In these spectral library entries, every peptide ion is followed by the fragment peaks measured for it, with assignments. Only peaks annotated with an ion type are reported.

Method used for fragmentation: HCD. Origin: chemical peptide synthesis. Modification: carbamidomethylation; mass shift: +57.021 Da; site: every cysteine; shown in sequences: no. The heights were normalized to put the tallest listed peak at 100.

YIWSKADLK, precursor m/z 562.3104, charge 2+
260.197 [100] (y2);
847.469 [67] (y7);
864.426 [66] (b7);
249.160 [61] (a2);
424.238 [51] (y7²⁺);
277.155 [37] (b2);
661.388 [16] (y6);
480.780 [11] (y8²⁺);
553.312 [10] (parent-H2O²⁺);
147.113 [8] (y1);
136.076 [8] (immonium Y);
159.092 [7] (immonium W);
463.233 [5] (b3);
574.355 [5] (y5);
129.102 [5] (y1-H2O);
977.509 [4] (b8);
242.186 [4] (y2-H2O);
446.262 [4] (y4);
550.265 [3] (b4);
829.460 [3] (y7-H2O);
678.359 [2] (b5);
415.729 [2] (y7-NH3²⁺);
375.225 [2] (y3);
130.086 [1] (y1-NH3);
960.560 [1] (y8)
Probability correct: 99%